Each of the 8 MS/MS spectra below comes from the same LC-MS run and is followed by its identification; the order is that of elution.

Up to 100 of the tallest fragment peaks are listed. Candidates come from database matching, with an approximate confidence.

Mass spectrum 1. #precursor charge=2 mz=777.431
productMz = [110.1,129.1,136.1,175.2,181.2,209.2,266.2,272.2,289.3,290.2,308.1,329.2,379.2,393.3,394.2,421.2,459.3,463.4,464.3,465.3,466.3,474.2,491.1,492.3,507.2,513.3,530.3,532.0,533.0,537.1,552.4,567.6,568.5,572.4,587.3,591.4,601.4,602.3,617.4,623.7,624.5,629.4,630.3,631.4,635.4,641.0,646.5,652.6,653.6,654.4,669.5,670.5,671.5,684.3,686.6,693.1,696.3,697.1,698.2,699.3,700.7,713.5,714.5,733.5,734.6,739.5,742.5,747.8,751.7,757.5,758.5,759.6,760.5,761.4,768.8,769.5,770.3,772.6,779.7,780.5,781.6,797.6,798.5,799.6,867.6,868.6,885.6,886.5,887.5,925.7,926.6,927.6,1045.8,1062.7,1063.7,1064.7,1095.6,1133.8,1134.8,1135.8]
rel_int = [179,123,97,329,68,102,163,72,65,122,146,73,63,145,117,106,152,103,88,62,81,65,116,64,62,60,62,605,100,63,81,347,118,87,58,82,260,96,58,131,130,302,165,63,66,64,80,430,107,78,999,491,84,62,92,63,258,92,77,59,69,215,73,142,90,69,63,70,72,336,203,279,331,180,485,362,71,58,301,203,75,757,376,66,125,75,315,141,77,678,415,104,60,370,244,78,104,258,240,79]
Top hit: YSGIAHKQPLGLNR - 99%
PTMs: none | Chemical formula: C69H112N22O19 | Calculated mass: 1552.8474 Da | Intensity explained: 60% | Cleavages seen: 12 of 13 | From protein: Ribosomal protein RPL28 (RPL28, S8F371) | Residues: 41-54
Interpreted peaks: 110.1: imm. H, 175.2: y1, 272.2: y2-17, 289.3: y2, 290.2: b3-18, 308.1: b3, 393.3: a4, 421.2: b4, 459.3: y4, 463.4: y8(2+), 532.0: y9(2+), 567.6: y10(2+), 572.4: y5, 601.4: a6, 629.4: b6, 630.3: b6+i, 652.6: y12(2+), 669.5: y6, 670.5: y6+i, 696.3: y13(2+), 739.5: b7-18, 757.5: b7, 758.5: b7+i, 768.8: parent-18(2+), 797.6: y7, 798.5: y7+i, 867.6: b8-18, 885.6: b8, 886.5: b8+i, 925.7: y8, 926.6: y8+i, 1045.8: y9-17, 1062.7: y9, 1063.7: y9+i, 1095.6: b10, 1133.8: y10

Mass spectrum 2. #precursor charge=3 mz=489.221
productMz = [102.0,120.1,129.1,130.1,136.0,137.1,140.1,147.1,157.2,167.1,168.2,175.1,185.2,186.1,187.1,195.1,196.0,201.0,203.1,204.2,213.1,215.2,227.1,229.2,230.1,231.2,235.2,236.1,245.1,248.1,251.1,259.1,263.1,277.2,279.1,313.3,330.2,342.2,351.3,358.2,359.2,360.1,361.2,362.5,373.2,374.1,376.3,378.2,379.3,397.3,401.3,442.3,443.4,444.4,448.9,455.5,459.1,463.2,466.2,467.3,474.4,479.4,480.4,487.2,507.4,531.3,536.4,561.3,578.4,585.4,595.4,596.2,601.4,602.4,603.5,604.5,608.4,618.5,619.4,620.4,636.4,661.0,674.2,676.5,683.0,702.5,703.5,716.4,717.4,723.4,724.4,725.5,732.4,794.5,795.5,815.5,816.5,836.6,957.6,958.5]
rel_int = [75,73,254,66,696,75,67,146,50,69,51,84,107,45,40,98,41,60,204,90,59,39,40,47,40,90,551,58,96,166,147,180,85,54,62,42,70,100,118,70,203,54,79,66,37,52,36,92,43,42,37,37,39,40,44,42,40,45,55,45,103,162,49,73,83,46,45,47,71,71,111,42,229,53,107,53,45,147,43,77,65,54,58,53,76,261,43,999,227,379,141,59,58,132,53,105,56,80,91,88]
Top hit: TEDYYAKEDFGK - 99%
PTMs: none | Chemical formula: C66H92N14O24 | Calculated mass: 1464.6409 Da | Intensity explained: 30% | Cleavages seen: 10 of 11 | From protein: Reactive oxygen species modulator 1 (TGME49_316140, A0A125YU08) | Residues: 96-107
Interpreted peaks: 120.1: imm. F, 129.1: y1-18, 136.0: imm. Y, 147.1: y1, 203.1: a2, 204.2: y2, 213.1: b2-18, 231.2: b2, 351.3: y3, 466.2: y4, 479.4: y8(2+), 595.4: y5, 596.2: y5+i, 618.5: y10(2+), 683.0: y11(2+), 723.4: y6, 724.4: y6+i, 794.5: y7, 795.5: y7+i, 957.6: y8

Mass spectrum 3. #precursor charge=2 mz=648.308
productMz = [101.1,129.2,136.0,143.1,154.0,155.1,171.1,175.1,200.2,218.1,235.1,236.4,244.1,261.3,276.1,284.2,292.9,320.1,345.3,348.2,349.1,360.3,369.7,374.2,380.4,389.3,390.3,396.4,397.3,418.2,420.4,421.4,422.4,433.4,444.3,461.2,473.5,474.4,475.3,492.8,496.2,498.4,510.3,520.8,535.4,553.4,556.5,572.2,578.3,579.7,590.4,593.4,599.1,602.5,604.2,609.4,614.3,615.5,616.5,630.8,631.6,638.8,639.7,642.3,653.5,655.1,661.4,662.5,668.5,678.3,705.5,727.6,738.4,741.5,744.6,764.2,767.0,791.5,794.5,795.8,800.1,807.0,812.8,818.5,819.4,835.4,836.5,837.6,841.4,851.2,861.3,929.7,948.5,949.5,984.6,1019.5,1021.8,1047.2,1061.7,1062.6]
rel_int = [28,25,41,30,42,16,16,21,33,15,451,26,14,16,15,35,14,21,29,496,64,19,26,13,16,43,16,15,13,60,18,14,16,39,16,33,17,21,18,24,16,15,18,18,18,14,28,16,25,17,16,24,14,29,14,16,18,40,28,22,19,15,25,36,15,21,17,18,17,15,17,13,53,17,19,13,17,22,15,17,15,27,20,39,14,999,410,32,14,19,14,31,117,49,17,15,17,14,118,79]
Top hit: SM[Oxidation]LLPC[Carbamidomethyl]SAGTSR - 99%
PTMs: oxidation on M2 and carbamidomethylation on C6 | Chemical formula: C51H90N16O19S2 | Calculated mass: 1294.6010 Da | Intensity explained: 65% | Cleavages seen: 6 of 11 | From protein: Uncharacterized protein (TGME49_226990, S8EXS4) | Residues: 605-616
Interpreted peaks: 175.1: y1, 235.1: b2, 320.1: a3, 345.3: y3-18, 348.2: b3, 369.7: y7(2+), 418.2: y8(2+), 433.4: a4, 461.2: b4, 578.3: y6, 738.4: y7, 818.5: y8-17, 819.4: y8-17+i, 835.4: y8, 836.5: y8+i, 948.5: y9, 949.5: y9+i, 1061.7: y10, 1062.6: y10+i

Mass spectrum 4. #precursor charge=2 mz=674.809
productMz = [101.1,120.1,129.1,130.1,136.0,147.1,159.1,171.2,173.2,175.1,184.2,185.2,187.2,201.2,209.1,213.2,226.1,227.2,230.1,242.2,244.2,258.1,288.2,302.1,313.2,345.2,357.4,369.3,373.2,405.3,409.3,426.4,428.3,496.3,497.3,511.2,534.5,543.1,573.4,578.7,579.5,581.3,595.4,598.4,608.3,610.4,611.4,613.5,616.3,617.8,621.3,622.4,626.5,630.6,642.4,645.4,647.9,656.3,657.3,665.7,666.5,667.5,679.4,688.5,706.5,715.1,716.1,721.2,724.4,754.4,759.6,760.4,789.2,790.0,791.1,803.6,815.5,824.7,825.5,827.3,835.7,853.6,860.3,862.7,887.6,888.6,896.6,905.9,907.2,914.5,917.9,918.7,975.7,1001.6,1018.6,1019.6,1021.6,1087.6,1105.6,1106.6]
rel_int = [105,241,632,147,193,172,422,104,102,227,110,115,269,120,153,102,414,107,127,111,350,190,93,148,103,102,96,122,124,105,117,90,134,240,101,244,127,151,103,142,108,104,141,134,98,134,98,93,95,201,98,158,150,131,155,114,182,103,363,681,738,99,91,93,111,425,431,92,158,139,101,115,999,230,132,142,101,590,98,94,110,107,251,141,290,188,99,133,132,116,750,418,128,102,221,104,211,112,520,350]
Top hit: DKSMYEVSFDK - 99%
PTMs: none | Chemical formula: C59H89N13O21S | Calculated mass: 1347.6017 Da | Intensity explained: 28% | Cleavages seen: 9 of 10 | From protein: Eukaryotic porin, putative (TGME49_218280, A0A125YIH2) | Residues: 275-285
Interpreted peaks: 120.1: imm. F, 129.1: y1-18, 147.1: y1, 226.1: b2-18, 244.2: b2, 313.2: b3-18, 409.3: y3, 496.3: y4, 497.3: y4+i, 595.4: y5, 608.3: b5-17, 665.7: parent-18(2+), 724.4: y6, 754.4: b6, 887.6: y7, 888.6: y7+i, 1001.6: y8-17, 1018.6: y8, 1019.6: y8+i, 1087.6: b9, 1105.6: y9, 1106.6: y9+i

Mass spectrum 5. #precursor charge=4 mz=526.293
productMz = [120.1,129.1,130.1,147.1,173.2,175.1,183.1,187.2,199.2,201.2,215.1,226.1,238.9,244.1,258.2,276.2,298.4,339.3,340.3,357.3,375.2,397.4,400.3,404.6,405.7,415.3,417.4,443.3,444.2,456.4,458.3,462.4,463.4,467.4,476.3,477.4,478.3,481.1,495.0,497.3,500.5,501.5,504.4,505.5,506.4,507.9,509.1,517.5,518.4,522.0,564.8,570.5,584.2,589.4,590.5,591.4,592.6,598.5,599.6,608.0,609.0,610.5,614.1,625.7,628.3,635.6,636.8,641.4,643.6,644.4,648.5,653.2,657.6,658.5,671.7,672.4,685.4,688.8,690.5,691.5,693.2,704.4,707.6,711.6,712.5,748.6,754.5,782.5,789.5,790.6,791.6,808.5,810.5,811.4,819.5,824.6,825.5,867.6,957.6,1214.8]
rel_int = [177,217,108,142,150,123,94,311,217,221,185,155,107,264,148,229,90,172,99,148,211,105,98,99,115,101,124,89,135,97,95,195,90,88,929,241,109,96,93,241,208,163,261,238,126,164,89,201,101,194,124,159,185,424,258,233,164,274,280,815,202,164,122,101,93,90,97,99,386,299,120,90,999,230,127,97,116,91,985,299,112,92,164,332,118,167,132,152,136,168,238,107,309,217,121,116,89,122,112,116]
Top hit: DKLFPERPSSGVVTITVEK - 99%
PTMs: none | Chemical formula: C94H156N24O30 | Calculated mass: 2101.1419 Da | Intensity explained: 37% | Cleavages seen: 11 of 18 | From protein: Kinesin motor domain-containing protein (TGME49_267370, S8EYX5) | Residues: 255-273
Interpreted peaks: 120.1: imm. F, 129.1: y1-18, 147.1: y1, 226.1: b2-18, 244.1: b2, 258.2: y2-18, 276.2: y2, 339.3: b3-18, 357.3: b3, 375.2: y3, 476.3: y4, 477.4: y4+i, 504.4: b4, 589.4: y5, 608.0: b11(2+), 657.6: b12(2+), 672.4: y6-18, 690.5: y6, 691.5: y6+i, 789.5: y7

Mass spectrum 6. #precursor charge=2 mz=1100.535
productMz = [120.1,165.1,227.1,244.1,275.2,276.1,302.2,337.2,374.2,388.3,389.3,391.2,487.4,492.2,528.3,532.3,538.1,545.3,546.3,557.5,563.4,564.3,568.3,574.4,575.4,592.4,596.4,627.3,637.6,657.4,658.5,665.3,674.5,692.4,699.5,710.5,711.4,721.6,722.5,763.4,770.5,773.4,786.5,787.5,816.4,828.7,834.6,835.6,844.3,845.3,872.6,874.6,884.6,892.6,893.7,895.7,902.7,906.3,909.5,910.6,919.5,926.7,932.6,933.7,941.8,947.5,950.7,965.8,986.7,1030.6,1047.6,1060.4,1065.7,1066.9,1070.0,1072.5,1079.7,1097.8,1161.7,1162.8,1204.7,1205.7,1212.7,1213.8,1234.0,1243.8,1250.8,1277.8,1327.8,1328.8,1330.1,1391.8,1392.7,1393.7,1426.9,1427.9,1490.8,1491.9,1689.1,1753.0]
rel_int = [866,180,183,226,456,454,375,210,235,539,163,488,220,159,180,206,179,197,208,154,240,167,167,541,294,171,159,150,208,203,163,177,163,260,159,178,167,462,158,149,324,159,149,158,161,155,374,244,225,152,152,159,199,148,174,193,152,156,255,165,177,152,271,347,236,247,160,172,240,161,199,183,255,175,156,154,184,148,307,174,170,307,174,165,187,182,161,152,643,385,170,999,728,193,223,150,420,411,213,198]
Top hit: ATFQDFVDDNNVLM[Oxidation]SVLGAK - 99%
PTMs: oxidation on M14 | Chemical formula: C96H150N24O33S | Calculated mass: 2199.0518 Da | Intensity explained: 38% | Cleavages seen: 13 of 19 | From protein: Myosin H (TGME49_243250, A0A125YQD4) | Residues: 695-714
Interpreted peaks: 120.1: imm. F, 275.2: y3, 302.2: b3-18, 388.3: y4, 389.3: y4+i, 487.4: y5, 545.3: b5-18, 546.3: b5-17, 563.4: b5, 574.4: y6, 692.4: b6-18, 710.5: b6, 721.6: y7, 722.5: y7+i, 834.6: y8, 835.6: y8+i, 933.7: y9, 1047.6: y10, 1161.7: y11, 1162.8: y11+i, 1391.8: y13, 1392.7: y13+i, 1490.8: y14, 1491.9: y14+i, 1753.0: y16

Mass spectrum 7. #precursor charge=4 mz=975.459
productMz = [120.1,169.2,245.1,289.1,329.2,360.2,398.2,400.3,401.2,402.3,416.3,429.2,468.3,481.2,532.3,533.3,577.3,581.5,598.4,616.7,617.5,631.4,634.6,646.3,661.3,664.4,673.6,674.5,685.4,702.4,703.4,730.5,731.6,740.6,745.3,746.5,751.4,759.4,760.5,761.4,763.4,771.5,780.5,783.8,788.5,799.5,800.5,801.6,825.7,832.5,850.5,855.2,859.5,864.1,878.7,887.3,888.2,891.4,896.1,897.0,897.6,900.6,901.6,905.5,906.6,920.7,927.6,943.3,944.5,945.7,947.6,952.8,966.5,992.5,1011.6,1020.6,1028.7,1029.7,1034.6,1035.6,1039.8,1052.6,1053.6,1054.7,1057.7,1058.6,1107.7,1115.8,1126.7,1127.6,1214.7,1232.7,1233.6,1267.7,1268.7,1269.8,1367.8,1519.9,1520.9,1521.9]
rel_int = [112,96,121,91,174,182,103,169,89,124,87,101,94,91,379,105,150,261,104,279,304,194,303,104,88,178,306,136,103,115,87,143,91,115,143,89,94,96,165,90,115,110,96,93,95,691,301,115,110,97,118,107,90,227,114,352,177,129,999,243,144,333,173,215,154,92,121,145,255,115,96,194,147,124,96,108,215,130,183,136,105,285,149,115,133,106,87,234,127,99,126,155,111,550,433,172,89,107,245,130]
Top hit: QEGGLSSFVFPC[Carbamidomethyl]ASTVSLQIPGC[Carbamidomethyl]M[Oxidation]DSVQTPAVGDQGR - 90%
PTMs: carbamidomethylation on C12, carbamidomethylation on C23 and oxidation on M24 | Chemical formula: C164H260N46O58S3 | Calculated mass: 3897.7972 Da | Intensity explained: 34% | Cleavages seen: 13 of 36 | From protein: Uncharacterized protein (TGME49_225690, S8G5U5) | Residues: 600-636
Interpreted peaks: 120.1: imm. F, 360.2: y3, 468.3: b5-17, 532.3: y5, 533.3: y5+i, 631.4: y6, 685.4: y7-17, 702.4: y7, 788.5: b8-18, 799.5: y8, 800.5: y8+i, 896.1: y17(2+), 900.6: y9, 901.6: y9+i, 905.5: b9, 906.6: b9+i, 952.8: y18(2+), 1011.6: y10-17, 1028.7: y10, 1029.7: y10+i, 1034.6: b10-18, 1052.6: b10, 1053.6: b10+i, 1127.6: y11, 1214.7: y12

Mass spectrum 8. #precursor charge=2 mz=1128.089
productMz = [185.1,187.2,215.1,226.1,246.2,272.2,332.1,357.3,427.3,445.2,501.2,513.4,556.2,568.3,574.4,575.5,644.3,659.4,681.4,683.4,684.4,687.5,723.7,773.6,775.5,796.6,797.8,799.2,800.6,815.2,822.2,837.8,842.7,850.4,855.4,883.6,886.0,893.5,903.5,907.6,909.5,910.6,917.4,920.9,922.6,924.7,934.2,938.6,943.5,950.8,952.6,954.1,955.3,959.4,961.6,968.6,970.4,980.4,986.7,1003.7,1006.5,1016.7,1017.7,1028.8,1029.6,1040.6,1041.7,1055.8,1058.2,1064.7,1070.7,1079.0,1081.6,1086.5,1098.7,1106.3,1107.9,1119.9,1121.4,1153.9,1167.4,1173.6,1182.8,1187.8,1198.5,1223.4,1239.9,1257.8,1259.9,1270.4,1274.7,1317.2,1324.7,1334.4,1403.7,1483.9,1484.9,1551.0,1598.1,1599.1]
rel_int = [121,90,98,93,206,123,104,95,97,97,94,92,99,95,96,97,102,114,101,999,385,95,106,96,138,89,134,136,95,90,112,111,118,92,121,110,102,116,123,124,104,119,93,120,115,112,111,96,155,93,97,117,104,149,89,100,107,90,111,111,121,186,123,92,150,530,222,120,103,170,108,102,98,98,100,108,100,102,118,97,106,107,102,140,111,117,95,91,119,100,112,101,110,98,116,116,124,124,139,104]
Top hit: TLGLLC[Carbamidomethyl]GGPQAFPFLPPAGDAR - 90%
PTMs: carbamidomethylation on C6 | Chemical formula: C103H159N27O28S | Calculated mass: 2254.1569 Da | Intensity explained: 28% | Cleavages seen: 9 of 21 | From protein: RNA recognition motif-containing protein (TGME49_320100, A0A125YP27) | Residues: 996-1017
Interpreted peaks: 187.2: a2, 215.1: b2, 246.2: y2, 272.2: b3, 357.3: a4, 568.3: y6-18, 683.4: y7, 684.4: y7+i, 687.5: a7, 796.6: y8, 943.5: y9, 1040.6: y10, 1041.7: y10+i, 1187.8: y11, 1483.9: y14, 1484.9: y14+i

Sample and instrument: Origin (species): Toxoplasma gondii. Peptides were generated by digestion with trypsin. Instrument: Orbitrap Eclipse. Fragment tolerance: 0.5 m/z.